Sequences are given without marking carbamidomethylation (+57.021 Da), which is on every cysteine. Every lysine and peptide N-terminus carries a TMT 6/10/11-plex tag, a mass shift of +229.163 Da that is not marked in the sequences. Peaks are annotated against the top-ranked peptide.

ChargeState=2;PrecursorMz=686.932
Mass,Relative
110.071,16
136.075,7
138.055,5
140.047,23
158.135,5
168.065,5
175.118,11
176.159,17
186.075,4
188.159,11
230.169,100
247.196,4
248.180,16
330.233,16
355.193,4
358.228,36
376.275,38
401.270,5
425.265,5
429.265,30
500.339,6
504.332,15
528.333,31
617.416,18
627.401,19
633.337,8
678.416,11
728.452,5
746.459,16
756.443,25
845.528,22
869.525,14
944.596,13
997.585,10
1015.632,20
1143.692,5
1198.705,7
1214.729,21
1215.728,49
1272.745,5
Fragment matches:
  230.169 tag ion
  330.233 a1+
  358.228 b1+
  376.275 y1+
  401.270 a2+
  429.265 b2+
  500.339 a3+
  504.332 y2+
  528.333 b3+
  617.416 y3+
  627.401 b4+
  678.416 precursor-NH3++
  728.452 y4-H2O+
  746.459 y4+
  756.443 b5+
  845.528 y5+
  869.525 b6+
  944.596 y6+
  997.585 b7+
  1015.632 y7+
First choice: QAVVELQK
Conf.: almost certain, 99%
Mods: only the fixed ones | Bonds covered: 7 of 7 | Protein match: Uncharacterized protein (NEMVEDRAFT_v1g119279, A7SI82) | Location: 378-385 | Taxon: Nematostella vectensis | Neutral mass: 1371.849 Da

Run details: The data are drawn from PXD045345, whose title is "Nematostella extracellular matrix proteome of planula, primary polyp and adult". This one is from Nematostella vectensis. The sample: material: decellularized mesoglea (extracellular matrix). The proteins were cleaved with trypsin. The instrument was Q Exactive.